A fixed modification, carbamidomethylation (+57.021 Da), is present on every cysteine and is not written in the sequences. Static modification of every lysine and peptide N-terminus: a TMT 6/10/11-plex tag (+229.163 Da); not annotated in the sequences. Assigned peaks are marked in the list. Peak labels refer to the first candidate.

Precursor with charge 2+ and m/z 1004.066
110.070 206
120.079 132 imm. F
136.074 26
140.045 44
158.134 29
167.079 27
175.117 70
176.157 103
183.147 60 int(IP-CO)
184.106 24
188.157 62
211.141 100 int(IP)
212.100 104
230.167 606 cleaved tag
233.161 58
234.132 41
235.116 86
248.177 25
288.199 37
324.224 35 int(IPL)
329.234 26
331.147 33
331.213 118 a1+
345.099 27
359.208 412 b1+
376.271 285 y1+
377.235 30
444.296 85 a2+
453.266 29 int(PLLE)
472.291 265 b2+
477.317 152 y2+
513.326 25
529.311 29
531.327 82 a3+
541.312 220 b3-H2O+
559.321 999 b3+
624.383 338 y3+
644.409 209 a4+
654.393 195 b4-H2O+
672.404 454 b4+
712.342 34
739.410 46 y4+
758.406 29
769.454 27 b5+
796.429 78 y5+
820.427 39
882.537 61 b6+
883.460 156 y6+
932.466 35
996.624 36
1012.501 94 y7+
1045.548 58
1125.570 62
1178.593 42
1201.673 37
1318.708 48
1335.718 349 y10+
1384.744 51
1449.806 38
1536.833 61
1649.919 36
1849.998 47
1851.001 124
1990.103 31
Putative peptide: ELSIPLLESGDFTK
Assignment confidence: 99%
Not ruled out: none
PTMs: only the fixed ones | Chemical formula: C86[13C]8H153N17[15N]2O28 | Calculated monoisotopic mass: 2006.1342 Da | Protein's organism: Nematostella vectensis | Stretches of unproven order: none

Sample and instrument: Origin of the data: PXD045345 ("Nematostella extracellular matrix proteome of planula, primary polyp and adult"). Sample organism: Nematostella vectensis. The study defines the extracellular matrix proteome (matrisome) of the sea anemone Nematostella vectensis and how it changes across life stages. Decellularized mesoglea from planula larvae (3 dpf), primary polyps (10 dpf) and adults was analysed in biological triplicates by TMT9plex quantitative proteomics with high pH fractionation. The sample: material: decellularized mesoglea (extracellular matrix). Cleavage enzyme: trypsin. The mass spectrometer used for acquisition was Q Exactive.